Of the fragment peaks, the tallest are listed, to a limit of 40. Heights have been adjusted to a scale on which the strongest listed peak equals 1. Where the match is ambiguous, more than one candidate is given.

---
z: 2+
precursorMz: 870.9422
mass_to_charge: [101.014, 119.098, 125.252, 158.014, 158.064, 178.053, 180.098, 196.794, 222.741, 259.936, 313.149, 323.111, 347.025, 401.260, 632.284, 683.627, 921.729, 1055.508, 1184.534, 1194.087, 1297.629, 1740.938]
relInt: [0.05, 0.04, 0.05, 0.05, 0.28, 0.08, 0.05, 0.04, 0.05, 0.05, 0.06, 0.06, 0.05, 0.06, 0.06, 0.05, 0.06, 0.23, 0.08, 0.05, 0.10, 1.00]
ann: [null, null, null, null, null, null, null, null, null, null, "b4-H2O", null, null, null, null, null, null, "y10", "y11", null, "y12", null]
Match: ASATIIEPAGESDNPLR, 0.60
Measured neutral mass: 1739.870 Da

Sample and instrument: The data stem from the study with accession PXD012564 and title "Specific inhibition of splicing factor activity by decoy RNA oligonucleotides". The origin of the sample is Homo sapiens. Decoy RNA oligonucleotides made of tandem repeats of a splicing factor binding motif were designed to bind and inhibit RBFOX1/2, PTBP1 and SRSF1. Biotinylated decoys or a scrambled control oligonucleotide were used to pull down proteins from HEK293 nuclear extracts, in triplicate, and the bound proteins were identified by label-free proteomics. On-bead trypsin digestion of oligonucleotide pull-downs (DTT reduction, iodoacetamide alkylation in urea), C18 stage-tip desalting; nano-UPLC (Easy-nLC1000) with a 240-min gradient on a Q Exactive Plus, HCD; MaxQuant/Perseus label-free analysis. Experimental condition: strain: HEK293; material: nuclear extract; extract: biotinylated RNA oligonucleotide pull-down. Digestion of the proteins employed trypsin. The software merged each recognised isotope cluster into one peak at charge 1.